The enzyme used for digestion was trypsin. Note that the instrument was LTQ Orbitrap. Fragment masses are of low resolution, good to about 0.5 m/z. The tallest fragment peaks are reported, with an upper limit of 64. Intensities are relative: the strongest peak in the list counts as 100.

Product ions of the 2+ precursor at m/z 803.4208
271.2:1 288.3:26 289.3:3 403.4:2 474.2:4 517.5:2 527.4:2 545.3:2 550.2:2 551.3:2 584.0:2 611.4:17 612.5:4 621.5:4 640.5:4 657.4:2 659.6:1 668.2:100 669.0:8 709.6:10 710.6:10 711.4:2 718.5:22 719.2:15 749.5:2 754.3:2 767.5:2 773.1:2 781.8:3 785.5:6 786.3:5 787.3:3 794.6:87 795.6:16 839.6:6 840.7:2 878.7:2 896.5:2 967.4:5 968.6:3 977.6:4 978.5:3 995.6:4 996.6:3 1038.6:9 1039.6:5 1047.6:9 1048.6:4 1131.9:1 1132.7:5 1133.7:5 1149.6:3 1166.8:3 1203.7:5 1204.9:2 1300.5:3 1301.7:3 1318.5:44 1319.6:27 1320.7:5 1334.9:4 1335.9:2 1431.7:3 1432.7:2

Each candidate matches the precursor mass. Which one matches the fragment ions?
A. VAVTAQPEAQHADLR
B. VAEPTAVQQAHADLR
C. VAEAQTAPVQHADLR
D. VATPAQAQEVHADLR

The answer is D.

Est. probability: 99%
Ion assignments: y2 = 288.3 | y3 = 403.4 | y4 = 474.2 | y5 = 611.4 | y7 = 839.6 | y9 = 1038.6 | y10 = 1166.8 | y10++ = 584.0 | y12 = 1334.9 | y12++ = 668.2 | y13++ = 718.5 | b8 = 767.5 | b9 = 896.5 | b10 = 995.6 | b11 = 1132.7 | b12 = 1203.7 | b13 = 1318.5 | b14 = 1431.7 | y10-NH3 = 1149.6 | y13-H2O++ = 709.6 | b7-H2O = 621.5 | b8-H2O = 749.5 | b10-H2O = 977.6 | prec-H2O++ = 794.6 | y5 isotope = 612.5 | y7 isotope = 840.7 | b10 isotope = 996.6 | y9 isotope = 1039.6 | b11 isotope = 1133.7 | b12 isotope = 1204.9 | b13 isotope = 1319.6 | y12 isotope = 1335.9 | b14 isotope = 1432.7